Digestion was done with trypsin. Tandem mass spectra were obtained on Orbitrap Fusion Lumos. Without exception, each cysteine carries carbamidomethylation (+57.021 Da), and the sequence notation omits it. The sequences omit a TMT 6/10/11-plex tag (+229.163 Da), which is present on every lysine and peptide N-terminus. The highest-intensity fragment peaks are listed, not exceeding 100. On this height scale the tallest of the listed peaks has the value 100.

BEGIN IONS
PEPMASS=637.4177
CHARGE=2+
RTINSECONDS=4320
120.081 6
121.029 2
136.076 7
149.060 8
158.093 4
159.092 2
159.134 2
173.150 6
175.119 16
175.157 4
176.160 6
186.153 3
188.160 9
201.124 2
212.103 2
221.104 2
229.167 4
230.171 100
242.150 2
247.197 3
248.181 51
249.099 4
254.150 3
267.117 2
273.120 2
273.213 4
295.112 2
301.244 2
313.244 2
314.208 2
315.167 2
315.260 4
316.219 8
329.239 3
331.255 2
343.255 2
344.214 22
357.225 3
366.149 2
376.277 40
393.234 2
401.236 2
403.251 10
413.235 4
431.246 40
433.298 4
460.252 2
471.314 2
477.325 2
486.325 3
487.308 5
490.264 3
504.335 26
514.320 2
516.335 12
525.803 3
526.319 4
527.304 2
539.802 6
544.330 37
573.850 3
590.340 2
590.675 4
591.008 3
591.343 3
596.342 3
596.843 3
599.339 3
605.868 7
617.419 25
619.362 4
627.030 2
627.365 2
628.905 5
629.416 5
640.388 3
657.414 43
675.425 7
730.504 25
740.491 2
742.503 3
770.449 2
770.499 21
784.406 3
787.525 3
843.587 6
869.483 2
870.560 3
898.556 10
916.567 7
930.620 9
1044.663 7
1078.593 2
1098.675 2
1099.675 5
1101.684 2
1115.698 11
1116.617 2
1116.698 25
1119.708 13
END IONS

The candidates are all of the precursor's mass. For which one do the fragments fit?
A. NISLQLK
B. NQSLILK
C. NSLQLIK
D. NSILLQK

Answer: D

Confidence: firm, 99%
Peak assignments:
mz,ion
201.12,internal-SI
230.17,cleaved tag
242.15,internal-LQ
314.21,internal-SIL
316.22,a1
344.21,b1
376.28,y1
403.25,a2
413.24,b2-H2O
431.25,b2
486.33,y2-H2O
487.31,y2-NH3
504.34,y2
516.34,a3
526.32,b3-H2O
527.30,b3-NH3
544.33,b3
617.42,y3
628.91,prec-NH3²⁺
629.42,a4
640.39,b4-NH3
657.41,b4
730.50,y4
742.50,a5
770.50,b5
843.59,y5
870.56,a6
898.56,b6
930.62,y6